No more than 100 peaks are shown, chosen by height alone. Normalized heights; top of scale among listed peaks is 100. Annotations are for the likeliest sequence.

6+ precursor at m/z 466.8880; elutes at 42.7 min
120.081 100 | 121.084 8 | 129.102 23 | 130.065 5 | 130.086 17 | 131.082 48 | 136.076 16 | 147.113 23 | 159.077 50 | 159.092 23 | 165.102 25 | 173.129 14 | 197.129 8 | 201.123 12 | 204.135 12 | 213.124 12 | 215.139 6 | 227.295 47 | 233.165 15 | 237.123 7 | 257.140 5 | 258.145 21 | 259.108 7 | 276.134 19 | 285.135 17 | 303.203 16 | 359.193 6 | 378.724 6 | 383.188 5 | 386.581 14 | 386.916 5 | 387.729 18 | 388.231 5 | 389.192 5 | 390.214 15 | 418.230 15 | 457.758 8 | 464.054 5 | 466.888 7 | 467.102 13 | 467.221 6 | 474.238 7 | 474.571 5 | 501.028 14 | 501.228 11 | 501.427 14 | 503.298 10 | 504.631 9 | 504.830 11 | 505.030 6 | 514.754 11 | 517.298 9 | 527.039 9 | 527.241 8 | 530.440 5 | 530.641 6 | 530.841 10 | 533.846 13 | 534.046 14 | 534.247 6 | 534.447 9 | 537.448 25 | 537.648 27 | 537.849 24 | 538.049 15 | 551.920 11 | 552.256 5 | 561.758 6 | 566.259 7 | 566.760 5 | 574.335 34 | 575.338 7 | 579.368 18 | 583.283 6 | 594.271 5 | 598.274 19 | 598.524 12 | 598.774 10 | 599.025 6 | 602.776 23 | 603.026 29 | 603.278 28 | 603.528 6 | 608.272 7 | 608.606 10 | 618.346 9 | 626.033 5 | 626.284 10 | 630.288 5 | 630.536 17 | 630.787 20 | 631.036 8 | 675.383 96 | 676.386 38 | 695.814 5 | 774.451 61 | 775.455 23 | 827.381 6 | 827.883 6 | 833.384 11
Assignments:
ion	m/z
y1+	147.113
y3+	303.203
y4+	418.230
y5+	517.298
y6+	618.346
y10++	514.754
y11++	583.283
y11+++	389.192
y16++	827.381
y16+++	551.920
y1-H2O+	129.102
y1-NH3+	130.086
a2+	233.165
p-NH3^6	464.054
p^6	466.888
Imm-F	120.081
Imm-W	159.092
Imm-F isotope	121.084
y16+++ isotope	552.256
y16++ isotope	827.883
ID: LFQFHFHWGSTNEHGSEHTVDGVK
P(correct): 90%
Lower-ranked matches: n/a
Calculated mass: 2795.2841 Da
Precursor error: +0.1 ppm
Backbone bonds with an ion: 8 of 23
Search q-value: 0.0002
Protein: Carbonic anhydrase 1 (CA1, P00915)
Organism: Homo sapiens
Precursor neutral mass: 2795.284 Da

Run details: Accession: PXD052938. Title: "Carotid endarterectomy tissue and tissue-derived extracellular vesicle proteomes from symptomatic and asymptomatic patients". The sample was prepared from Homo sapiens. Proteins were subjected to digestion with trypsin. The mass spectrometer used was Orbitrap Exploris 480, with HCD as the fragmentation method.